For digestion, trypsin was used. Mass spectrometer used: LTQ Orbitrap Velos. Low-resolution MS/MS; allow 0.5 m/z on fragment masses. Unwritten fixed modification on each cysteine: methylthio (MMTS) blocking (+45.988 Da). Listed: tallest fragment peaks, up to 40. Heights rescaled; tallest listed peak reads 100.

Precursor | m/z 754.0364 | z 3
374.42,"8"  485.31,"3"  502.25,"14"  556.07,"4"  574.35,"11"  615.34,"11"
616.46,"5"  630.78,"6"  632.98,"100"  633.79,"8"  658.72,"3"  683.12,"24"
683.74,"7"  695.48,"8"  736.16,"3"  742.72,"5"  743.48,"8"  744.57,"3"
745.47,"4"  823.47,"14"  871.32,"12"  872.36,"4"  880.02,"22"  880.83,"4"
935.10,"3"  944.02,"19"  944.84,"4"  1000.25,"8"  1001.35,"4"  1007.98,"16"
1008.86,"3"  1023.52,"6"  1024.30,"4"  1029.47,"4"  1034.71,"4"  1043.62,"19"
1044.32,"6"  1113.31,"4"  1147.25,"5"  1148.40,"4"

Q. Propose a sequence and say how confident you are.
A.
1. TNM(ox)EDDRVAVLEQQLQQAR - 99%

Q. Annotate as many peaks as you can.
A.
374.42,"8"[?]  485.31,"3"[y4-NH3]  502.25,"14"[y4]  556.07,"4"[?]  574.35,"11"[b10++]  615.34,"11"[y5]
616.46,"5"[y5 isotope]  630.78,"6"[b11++]  632.98,"100"[y16+++ or y11-H2O++]  633.79,"8"[?]  658.72,"3"[?]  683.12,"24"[y12-H2O++]
683.74,"7"[?]  695.48,"8"[b12++]  736.16,"3"[?]  742.72,"5"[?]  743.48,"8"[y6]  744.57,"3"[y6 isotope]
745.47,"4"[?]  823.47,"14"[b14++]  871.32,"12"[y7]  872.36,"4"[y7 isotope]  880.02,"22"[b15++]  880.83,"4"[?]
935.10,"3"[?]  944.02,"19"[b16++]  944.84,"4"[?]  1000.25,"8"[?]  1001.35,"4"[?]  1007.98,"16"[b17++]
1008.86,"3"[?]  1023.52,"6"[?]  1024.30,"4"[?]  1029.47,"4"[?]  1034.71,"4"[?]  1043.62,"19"[b18++]
1044.32,"6"[?]  1113.31,"4"[?]  1147.25,"5"[?]  1148.40,"4"[?]

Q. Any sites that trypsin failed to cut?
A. Yes: after R7 (1 in all).

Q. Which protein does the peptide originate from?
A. Tropomyosin (BEMITA_LOCUS3840, A0A9P0C3N4), residues 241 to 259.